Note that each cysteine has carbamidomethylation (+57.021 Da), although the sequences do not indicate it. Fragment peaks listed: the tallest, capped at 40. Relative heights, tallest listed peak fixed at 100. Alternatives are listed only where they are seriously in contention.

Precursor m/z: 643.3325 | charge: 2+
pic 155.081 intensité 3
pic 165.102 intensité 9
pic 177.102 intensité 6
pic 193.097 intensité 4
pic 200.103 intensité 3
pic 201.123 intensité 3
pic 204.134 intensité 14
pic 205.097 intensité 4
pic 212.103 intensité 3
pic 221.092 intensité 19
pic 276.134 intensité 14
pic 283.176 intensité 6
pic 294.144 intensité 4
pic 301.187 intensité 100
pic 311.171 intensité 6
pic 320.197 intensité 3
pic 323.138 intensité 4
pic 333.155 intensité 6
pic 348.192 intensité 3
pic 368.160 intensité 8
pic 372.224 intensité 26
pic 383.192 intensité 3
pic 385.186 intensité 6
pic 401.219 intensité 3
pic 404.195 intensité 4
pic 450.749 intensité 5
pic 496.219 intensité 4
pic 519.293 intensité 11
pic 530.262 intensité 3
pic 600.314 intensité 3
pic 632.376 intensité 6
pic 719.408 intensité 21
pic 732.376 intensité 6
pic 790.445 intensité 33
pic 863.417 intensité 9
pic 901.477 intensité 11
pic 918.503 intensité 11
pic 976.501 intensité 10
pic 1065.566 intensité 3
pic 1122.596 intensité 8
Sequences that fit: {"YGFQASLFAPGK": "near certain, 99%"}
Calculated monoisotopic mass: 1284.6503 Da | Matched intensity: 82% | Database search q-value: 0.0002 | Protein: Porin (aq_1862, O67714) | Residues: 83-94 | Peptide ends: one end was not made by the enzyme | Order taken from the database: G11-K12
Assignments: internal-PG (155.081) | internal-GF-CO (177.102) | a2 (193.097) | internal-QA (200.103) | internal-SL (201.123) | y2 (204.134) | internal-GF (205.097) | b2 (221.092) | internal-FQ (276.134) | y3-H2O (283.176) | y3 (301.187) | internal-GFQ (333.155) | internal-SLF (348.192) | b3 (368.160) | y4 (372.224) | internal-GFQA (404.195) | y9-H2O++ (450.749) | b4 (496.219) | y5 (519.293) | y6 (632.376) | y7 (719.408) | y8 (790.445) | y9-NH3 (901.477) | y9 (918.503) | y10 (1065.566) | y11 (1122.596)

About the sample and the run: The sample under study is from Aquifex aeolicus. Sample details: strain: VF5; material: cells; medium: SME mineral medium with thiosulfate under H2/CO2; time: late exponential phase; extract: total protein extract (5% SDS), S-Trap digestion. For digestion, trypsin was used. The measurements used Q Exactive as the mass spectrometer and HCD for fragmentation.